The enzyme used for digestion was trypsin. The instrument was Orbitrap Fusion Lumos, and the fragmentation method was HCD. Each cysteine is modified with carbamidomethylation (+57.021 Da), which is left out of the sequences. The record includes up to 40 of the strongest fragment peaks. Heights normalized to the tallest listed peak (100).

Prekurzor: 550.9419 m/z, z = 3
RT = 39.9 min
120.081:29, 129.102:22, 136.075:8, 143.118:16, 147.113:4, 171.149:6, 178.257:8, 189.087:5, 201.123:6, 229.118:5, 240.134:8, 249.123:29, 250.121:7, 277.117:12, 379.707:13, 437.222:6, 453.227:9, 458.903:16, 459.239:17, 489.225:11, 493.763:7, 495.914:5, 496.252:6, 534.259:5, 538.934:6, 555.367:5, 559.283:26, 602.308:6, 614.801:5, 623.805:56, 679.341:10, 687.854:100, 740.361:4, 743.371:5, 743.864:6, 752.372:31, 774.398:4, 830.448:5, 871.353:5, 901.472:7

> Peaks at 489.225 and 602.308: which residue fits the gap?
The gap is 113.083, which matches leucine or isoleucine (L/I), residue mass 113.084.

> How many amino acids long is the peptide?
Peptide length = 13 residues.

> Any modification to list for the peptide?
The answer is no.

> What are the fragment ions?
687.85 = y11 2+; 623.81 = y10 2+; 752.37 = y12 2+; 249.12 = a2; 120.08 = immonium F; 559.28 = y9 2+; 459.24 = y11 3+ isotope; 458.90 = y11 3+; 379.71 = y6 2+; 277.12 = b2; 489.23 = y4; 679.34 = y11-NH3 2+; 493.76 = y8 2+; 201.12 = internal ID-CO; 743.86 = y12-NH3 2+; 602.31 = y5; 437.22 = y7 2+; 614.80 = y10-H2O 2+; 534.26 = b4; 743.37 = y12-H2O 2+; 229.12 = internal ID

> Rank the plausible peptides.
1. FEKEMIDRIPCGR (confidence 99%)